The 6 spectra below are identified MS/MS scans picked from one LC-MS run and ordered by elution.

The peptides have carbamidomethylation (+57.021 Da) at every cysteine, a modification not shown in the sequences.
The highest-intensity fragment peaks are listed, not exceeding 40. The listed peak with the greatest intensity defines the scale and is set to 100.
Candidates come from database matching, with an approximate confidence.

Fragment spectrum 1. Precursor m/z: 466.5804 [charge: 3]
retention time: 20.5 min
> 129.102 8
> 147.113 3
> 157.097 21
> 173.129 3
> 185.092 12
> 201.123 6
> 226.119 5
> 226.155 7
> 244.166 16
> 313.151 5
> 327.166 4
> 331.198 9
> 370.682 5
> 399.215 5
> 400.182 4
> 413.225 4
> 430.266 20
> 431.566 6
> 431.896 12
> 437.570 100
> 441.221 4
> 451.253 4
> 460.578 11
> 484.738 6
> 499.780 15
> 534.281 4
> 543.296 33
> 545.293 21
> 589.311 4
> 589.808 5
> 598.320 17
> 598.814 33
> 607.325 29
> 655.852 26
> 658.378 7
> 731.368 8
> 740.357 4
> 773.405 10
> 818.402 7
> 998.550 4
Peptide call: SPQSPKDIDVSPK [0.99]
Calculated mass: 1396.7198 Da
Assignments: y1-H2O at 129.102, y1 at 147.113, a2 at 157.097, b2 at 185.092, int(PQ) at 226.119, y2-H2O at 226.155, y2 at 244.166, b3 at 313.151, y3 at 331.198, b7 2+ at 370.682, b4 at 400.182, y4 at 430.266, y12 3+ at 437.570, y8 2+ at 451.253, p-H2O 3+ at 460.578, b9 2+ at 484.738, y9 2+ at 499.780, y10 2+ at 543.296, y5 at 545.293, y11-H2O 2+ at 598.320, y11-NH3 2+ at 598.814, y11 2+ at 607.325, y12 2+ at 655.852, y6 at 658.378, b7 at 740.357, y7 at 773.405, y9 at 998.550

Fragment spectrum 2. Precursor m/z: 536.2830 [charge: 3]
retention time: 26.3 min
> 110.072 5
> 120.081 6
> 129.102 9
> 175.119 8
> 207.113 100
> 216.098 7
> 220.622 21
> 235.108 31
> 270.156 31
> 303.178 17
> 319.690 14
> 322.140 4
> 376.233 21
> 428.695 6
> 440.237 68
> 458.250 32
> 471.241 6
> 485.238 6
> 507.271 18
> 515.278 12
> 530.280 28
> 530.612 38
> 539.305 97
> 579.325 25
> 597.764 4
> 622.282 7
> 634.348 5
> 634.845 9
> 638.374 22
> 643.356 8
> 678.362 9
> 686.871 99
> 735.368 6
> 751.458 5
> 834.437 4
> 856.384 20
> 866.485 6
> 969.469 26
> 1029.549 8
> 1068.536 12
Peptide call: SFSQKYDLVVHQR [0.99]
Calculated mass: 1605.8263 Da
Assignments: imm H at 110.072, imm F at 120.081, y1 at 175.119, a2 at 207.113, int(SQ) at 216.098, y3 2+ at 220.622, b2 at 235.108, y4 2+ at 270.156, y2 at 303.178, y5 2+ at 319.690, b3 at 322.140, y6 2+ at 376.233, b7 2+ at 428.695, y3 at 440.237, y11 3+ at 458.250, b8 2+ at 485.238, y12 3+ at 507.271, y8 2+ at 515.278, p-H2O 3+ at 530.280, p-NH3 3+ at 530.612, y4 at 539.305, y9 2+ at 579.325, y10-H2O 2+ at 634.348, y10-NH3 2+ at 634.845, y5 at 638.374, y10 2+ at 643.356, y11-NH3 2+ at 678.362, y11 2+ at 686.871, y6 at 751.458, b7 at 856.384, y7 at 866.485, b8 at 969.469, y8 at 1029.549, b9 at 1068.536

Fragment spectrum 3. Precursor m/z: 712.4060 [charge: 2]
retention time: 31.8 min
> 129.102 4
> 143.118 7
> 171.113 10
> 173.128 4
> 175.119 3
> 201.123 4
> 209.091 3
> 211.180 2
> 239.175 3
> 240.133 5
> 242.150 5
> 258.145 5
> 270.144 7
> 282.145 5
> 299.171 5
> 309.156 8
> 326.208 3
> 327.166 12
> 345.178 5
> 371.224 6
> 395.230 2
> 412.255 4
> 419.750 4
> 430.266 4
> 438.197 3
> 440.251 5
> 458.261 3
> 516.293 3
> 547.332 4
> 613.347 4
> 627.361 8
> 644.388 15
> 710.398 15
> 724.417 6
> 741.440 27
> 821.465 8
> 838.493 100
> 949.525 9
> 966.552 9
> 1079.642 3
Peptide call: GLSSLQPPPPRFK [0.99]
Calculated mass: 1422.7983 Da
Assignments: y1-H2O at 129.102, a2 at 143.118, b2 at 171.113, int(LS-CO) at 173.128, int(LS) at 201.123, b3-H2O at 240.133, int(LQ) at 242.150, b3 at 258.145, b4-H2O at 327.166, b4 at 345.178, y6 2+ at 371.224, y7 2+ at 419.750, a5 at 430.266, b5-H2O at 440.251, b5 at 458.261, y4 at 547.332, y5 at 644.388, y6-NH3 at 724.417, y6 at 741.440, y7-NH3 at 821.465, y7 at 838.493, y8-NH3 at 949.525, y8 at 966.552, y9 at 1079.642

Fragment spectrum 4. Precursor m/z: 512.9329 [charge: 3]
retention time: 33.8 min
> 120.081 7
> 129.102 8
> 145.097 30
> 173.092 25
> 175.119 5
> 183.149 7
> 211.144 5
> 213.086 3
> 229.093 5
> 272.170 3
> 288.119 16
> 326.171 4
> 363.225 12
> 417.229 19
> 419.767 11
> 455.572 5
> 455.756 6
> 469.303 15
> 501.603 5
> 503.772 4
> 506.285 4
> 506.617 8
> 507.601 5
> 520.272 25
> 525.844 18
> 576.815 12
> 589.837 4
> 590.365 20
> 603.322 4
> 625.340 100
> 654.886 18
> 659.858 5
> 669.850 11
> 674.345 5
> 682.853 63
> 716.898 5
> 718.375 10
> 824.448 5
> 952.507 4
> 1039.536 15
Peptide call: TADPISQCFTLKR [0.99]
Calculated mass: 1535.7766 Da
Assignments: imm F at 120.081, a2 at 145.097, b2 at 173.092, y1 at 175.119, int(PI-CO) at 183.149, int(PI) at 211.144, int(DP) at 213.086, b3 at 288.119, int(DPI) at 326.171, y10 3+ at 417.229, y11 3+ at 455.572, y8 2+ at 520.272, y9 2+ at 576.815, y10 2+ at 625.340, y11-NH3 2+ at 674.345, y11 2+ at 682.853, y12 2+ at 718.375, y6 at 824.448, y7 at 952.507, y8 at 1039.536

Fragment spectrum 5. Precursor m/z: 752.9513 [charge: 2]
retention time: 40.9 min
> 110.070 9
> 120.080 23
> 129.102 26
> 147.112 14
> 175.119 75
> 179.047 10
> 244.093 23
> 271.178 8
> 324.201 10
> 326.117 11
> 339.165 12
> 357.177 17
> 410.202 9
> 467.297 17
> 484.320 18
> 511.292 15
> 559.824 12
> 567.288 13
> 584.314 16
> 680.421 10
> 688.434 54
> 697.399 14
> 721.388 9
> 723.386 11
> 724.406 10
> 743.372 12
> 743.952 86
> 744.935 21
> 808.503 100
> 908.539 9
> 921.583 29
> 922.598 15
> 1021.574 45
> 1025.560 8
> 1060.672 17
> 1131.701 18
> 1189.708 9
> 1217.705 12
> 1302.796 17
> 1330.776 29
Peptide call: ENLARIPLNPVLR [0.99]
Calculated mass: 1503.8885 Da
Assignments: y1 at 175.119, b2 at 244.093, y2-NH3 at 271.178, b3-H2O at 339.165, b3 at 357.177, b4-H2O at 410.202, y4-NH3 at 467.297, y4 at 484.320, b9 2+ at 511.292, b10 2+ at 559.824, b5-NH3 at 567.288, b5 at 584.314, y12 2+ at 688.434, b6 at 697.399, p-H2O 2+ at 743.952, y7 at 808.503, y8 at 921.583, b9 at 1021.574, y9-NH3 at 1060.672, y10-NH3 at 1131.701, a11 at 1189.708, b11 at 1217.705, a12 at 1302.796, b12 at 1330.776

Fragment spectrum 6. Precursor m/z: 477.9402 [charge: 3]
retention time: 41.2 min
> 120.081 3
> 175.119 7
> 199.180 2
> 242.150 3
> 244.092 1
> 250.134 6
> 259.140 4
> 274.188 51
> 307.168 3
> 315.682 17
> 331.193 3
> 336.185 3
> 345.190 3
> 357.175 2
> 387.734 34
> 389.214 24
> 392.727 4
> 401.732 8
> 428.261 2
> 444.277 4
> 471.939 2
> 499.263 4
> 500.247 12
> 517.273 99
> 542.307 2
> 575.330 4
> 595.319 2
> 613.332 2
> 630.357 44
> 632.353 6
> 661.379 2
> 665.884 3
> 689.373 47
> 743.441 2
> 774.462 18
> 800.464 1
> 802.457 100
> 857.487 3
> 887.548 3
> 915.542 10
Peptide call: TGRLFGGLIQDVR [0.99]
Calculated mass: 1430.7994 Da
Assignments: imm F at 120.081, y1 at 175.119, int(IQ) at 242.150, int(QD) at 244.092, y4-H2O 2+ at 250.134, y4 2+ at 259.140, y2 at 274.188, y5-NH3 2+ at 307.168, y5 2+ at 315.682, b7-H2O 2+ at 336.185, b7 2+ at 345.190, int(IQD) at 357.175, y3 at 389.214, b8-H2O 2+ at 392.727, b8 2+ at 401.732, b4 at 428.261, p-H2O 3+ at 471.939, y4-H2O at 499.263, y4-NH3 at 500.247, y4 at 517.273, b5 at 575.330, y5-NH3 at 613.332, y5 at 630.357, b6 at 632.353, a7 at 661.379, y12 2+ at 665.884, b7 at 689.373, y6 at 743.441, a8 at 774.462, y7 at 800.464, b8 at 802.457, y8 at 857.487, a9 at 887.548, b9 at 915.542

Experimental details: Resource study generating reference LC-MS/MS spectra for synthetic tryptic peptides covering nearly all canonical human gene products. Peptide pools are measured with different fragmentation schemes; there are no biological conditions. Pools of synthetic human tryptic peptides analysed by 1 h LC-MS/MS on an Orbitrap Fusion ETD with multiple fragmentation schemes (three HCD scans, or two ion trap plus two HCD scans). Sample details: run type: standard. Precursors were fragmented using HCD. The peptides are synthetic standards.